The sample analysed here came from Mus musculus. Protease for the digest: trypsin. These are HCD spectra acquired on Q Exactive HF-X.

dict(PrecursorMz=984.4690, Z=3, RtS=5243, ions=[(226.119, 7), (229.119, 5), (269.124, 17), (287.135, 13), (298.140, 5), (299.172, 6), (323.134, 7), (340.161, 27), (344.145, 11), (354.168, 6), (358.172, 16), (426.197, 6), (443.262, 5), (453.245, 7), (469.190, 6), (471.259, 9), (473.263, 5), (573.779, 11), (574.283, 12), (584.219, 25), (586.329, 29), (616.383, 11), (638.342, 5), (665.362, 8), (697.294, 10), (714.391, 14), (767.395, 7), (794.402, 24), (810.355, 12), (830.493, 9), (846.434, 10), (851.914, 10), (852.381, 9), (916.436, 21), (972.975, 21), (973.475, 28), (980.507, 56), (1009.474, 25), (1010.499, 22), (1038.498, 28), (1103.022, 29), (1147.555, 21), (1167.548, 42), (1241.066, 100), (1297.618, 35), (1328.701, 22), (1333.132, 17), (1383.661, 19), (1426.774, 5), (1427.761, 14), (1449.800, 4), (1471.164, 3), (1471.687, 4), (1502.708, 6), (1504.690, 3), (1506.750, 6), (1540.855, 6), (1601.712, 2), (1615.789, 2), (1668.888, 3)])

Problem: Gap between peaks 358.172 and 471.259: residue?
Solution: Subtraction gives 113.087, which matches the residue mass of leucine or isoleucine (L/I) (113.084).

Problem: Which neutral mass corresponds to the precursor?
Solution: From (m/z − 1.00728) × 3 we get 2950.385 Da.

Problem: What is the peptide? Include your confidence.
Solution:
- GQTAIFEEMIEDEEGLVDDRVPTTTR | 99%

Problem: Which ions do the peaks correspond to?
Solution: 830.493 y7 | 473.263 y8^2 | 665.362 y12^2 | 794.402 y14^2 | 851.914 y15^2 | 916.436 y16^2 | 972.975 y17^2 | 1038.498 y18^2 | 1103.022 y19^2 | 1167.548 y20^2 | 1241.066 y21^2 | 1297.618 y22^2 | 1333.132 y23^2 | 1383.661 y24^2 | 287.135 b3 | 358.172 b4 | 471.259 b5 | 269.124 b3-H2O | 340.161 b4-H2O | 453.245 b5-H2O | 443.262 a5 | 973.475 y17^2 iso1

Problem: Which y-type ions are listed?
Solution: y7, y8, y12, y14, y15, y16, y17, y18, y19, y20, y21, y22, y23 and y24.